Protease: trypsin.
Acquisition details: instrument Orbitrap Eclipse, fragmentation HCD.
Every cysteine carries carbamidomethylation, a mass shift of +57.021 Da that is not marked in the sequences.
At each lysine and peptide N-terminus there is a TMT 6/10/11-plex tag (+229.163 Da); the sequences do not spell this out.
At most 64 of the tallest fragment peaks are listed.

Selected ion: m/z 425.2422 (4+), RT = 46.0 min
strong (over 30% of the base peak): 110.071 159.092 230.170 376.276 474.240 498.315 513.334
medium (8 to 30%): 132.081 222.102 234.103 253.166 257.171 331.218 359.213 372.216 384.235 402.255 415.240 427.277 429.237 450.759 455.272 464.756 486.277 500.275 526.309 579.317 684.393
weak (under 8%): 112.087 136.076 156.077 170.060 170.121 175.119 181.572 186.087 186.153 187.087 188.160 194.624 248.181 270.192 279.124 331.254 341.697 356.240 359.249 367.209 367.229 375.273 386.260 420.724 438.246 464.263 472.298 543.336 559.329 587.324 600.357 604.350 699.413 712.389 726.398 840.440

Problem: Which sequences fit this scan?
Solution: {"EDIRNAAWHK": "high, 99%"}

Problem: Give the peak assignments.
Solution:
y1 376.276
b2 474.240
imm W 159.092
imm H 110.071
whole tag 230.170
y2 513.334
b1 359.213
y2 2+ 257.171
b5 2+ 429.237
b6 2+ 464.756
b4 2+ 372.216
int IRNA 455.272
a1 331.218
int IRN 384.235
b7 2+ 500.275
b4-NH3 726.398
b3 587.324
b5-NH3 840.440
int IR 270.192
a3 559.329
y8-NH3 2+ 604.350
b5-NH3 2+ 420.724
y3-NH3 2+ 341.697
y1-NH3 359.249
y3 699.413
int NA 186.087
imm R-NH3 112.087

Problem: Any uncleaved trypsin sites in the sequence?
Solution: The enzyme failed to cut after R4, giving a count of 1.

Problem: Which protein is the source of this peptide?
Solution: Protein NipSnap homolog 2 (Nipsnap2, O55126), residues 241 to 250.